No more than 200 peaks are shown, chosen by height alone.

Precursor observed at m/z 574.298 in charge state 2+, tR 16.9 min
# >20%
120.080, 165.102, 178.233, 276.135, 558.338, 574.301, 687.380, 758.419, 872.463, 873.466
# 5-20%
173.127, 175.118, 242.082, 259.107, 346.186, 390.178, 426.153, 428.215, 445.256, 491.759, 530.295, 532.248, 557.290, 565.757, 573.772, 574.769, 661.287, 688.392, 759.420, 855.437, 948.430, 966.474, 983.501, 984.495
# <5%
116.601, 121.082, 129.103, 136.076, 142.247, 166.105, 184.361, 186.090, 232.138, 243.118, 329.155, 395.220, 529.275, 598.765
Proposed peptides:
1. FQNAELVNGR | 0.99
Theoretical neutral mass: 1146.5782 Da | Bond coverage: 8 of 9 | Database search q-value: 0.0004 | Source protein: Light-harvesting protein (J9V789) | Residues: 176-185 | Neutral mass: 1146.581 Da | Order not shown by the fragments: F1-Q2
Peak assignments:
120.080,immonium F
121.082,immonium F M+1
175.118,y1
186.090,internal NA
232.138,y2
259.107,b2-NH3
276.135,b2
329.155,y3-NH3
346.186,y3
390.178,b3
428.215,y8-NH3++
445.256,y4
491.759,y9-H2O++
558.338,y5
574.301,parent++
687.380,y6
758.419,y7
759.420,y7 M+1
855.437,y8-NH3
872.463,y8
873.466,y8 M+1
983.501,y9-NH3

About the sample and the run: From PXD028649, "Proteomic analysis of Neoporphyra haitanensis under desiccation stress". Organism of origin: Pyropia haitanensis. Conditions of this sample: material: thalli; treatment: desiccation to 5% relative water content. The protein sample was treated with trypsin for digestion. Data were collected with HCD fragmentation on Orbitrap Fusion Lumos.